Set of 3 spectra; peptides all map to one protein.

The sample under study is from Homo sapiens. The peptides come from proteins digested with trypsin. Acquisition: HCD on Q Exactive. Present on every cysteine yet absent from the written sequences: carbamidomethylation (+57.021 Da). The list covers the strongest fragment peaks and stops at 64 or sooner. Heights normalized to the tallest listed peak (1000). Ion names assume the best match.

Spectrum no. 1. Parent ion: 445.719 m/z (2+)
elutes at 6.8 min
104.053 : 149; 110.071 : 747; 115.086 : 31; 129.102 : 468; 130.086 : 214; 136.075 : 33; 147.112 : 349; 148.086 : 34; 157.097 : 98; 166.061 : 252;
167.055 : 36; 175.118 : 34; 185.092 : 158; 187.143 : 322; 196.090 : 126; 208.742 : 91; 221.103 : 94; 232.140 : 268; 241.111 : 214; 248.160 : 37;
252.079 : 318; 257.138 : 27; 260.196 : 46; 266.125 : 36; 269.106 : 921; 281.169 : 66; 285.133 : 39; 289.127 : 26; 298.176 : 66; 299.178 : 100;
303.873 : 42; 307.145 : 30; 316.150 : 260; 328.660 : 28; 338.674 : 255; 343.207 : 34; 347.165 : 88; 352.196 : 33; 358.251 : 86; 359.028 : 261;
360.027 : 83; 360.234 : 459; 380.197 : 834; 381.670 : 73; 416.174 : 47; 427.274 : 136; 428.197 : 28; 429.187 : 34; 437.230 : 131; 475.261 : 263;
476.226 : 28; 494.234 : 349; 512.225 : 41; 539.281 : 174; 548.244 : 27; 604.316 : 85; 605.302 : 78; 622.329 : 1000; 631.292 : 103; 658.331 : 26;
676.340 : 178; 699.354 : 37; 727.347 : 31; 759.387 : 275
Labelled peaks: 147.112 = y1, 360.234 = y3, 475.261 = y4, 622.329 = y5, 759.387 = y6, 380.197 = y6++, 269.106 = b2, 416.174 = b3, 129.102 = y1-H2O, 130.086 = y1-NH3, 343.207 = y3-NH3, 604.316 = y5-H2O, 605.302 = y5-NH3, 241.111 = a2, 257.138 = internal HF-CO, 285.133 = internal HF, 476.226 = internal FDGR, 104.053 = M immonium, 110.071 = H immonium
Candidates, best first:
- MHFDGRK - 99%

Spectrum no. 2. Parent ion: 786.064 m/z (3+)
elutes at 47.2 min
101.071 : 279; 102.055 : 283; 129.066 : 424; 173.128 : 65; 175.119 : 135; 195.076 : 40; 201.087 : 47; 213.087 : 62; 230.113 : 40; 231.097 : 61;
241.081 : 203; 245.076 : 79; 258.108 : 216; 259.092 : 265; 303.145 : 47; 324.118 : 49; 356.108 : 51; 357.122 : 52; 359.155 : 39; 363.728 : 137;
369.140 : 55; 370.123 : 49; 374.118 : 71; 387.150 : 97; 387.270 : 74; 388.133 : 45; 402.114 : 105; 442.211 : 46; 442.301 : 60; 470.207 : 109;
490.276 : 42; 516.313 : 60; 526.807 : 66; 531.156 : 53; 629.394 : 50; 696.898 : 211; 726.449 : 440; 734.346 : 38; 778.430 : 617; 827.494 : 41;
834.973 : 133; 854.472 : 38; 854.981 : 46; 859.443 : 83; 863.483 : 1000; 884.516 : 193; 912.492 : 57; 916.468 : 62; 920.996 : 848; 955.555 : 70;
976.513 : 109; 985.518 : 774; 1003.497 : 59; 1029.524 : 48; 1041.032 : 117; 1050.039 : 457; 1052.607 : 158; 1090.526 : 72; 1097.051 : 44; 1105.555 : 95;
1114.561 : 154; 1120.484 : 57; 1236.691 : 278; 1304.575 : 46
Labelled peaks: 175.119 = y1, 387.270 = y3, 516.313 = y4, 629.394 = y5, 726.449 = y6, 363.728 = y6++, 827.494 = y7, 884.516 = y8, 955.555 = y9, 1052.607 = y10, 526.807 = y10++, 1236.691 = y12, 696.898 = y13++, 778.430 = y14++, 834.973 = y15++, 863.483 = y16++, 920.996 = y17++, 985.518 = y18++, 1050.039 = y19++, 1114.561 = y20++, 129.066 = b2, 258.108 = b3, 387.150 = b4, 1120.484 = b10, 1304.575 = b12, 854.472 = y16-H2O++, 912.492 = y17-NH3++, 976.513 = y18-H2O++, 1041.032 = y19-H2O++, 1105.555 = y20-H2O++, 369.140 = b4-H2O, 101.071 = a2, 230.113 = a3, 359.155 = a4, 201.087 = internal AE, 231.097 = internal EE-CO, 241.081 = internal EE-H2O, 245.076 = internal ED, 259.092 = internal EE, 356.108 = internal EED-H2O, 370.123 = internal EEE-H2O, 374.118 = internal EED, 388.133 = internal EEE, 490.276 = internal GIYR, 102.055 = E immonium, 854.981 = y16-H2O++ M+1
Candidates, best first:
- GAEEEDGIYRPSPAGTPLELVR - 99%

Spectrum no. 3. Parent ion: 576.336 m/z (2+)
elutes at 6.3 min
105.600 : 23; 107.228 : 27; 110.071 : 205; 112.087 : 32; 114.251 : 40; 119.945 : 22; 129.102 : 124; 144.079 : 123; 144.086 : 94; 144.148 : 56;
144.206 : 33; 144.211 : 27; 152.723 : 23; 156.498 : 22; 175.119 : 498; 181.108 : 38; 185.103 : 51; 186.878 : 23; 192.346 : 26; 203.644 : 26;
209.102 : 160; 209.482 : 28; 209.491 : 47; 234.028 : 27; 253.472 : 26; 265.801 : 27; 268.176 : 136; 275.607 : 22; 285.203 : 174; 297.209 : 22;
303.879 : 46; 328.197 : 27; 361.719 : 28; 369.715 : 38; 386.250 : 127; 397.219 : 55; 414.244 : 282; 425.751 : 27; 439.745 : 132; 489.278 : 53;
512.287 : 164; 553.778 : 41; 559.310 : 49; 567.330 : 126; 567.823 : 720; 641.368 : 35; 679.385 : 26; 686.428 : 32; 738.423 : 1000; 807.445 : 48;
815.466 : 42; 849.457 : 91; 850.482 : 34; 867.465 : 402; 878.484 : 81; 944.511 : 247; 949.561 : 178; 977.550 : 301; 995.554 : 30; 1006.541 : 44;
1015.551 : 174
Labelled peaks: 175.119 = y1, 641.368 = y6, 738.423 = y7, 369.715 = y7++, 867.465 = y8, 512.287 = y9++, 285.203 = b2, 414.244 = b3, 679.385 = b6, 807.445 = b7, 878.484 = b8, 439.745 = b8++, 977.550 = b9, 489.278 = b9++, 328.197 = y3-NH3, 849.457 = y8-H2O, 1006.541 = y9-NH3, 268.176 = b2-NH3, 397.219 = b3-NH3, 386.250 = a3, 850.482 = a8, 949.561 = a9, 567.330 = parent-H2O++, 567.823 = parent-NH3++, 112.087 = R-NH3 immonium
Candidates, best first:
- KREPPAQAVR - 99%

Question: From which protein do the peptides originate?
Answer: Striated muscle preferentially expressed protein kinase (SPEG, Q15772).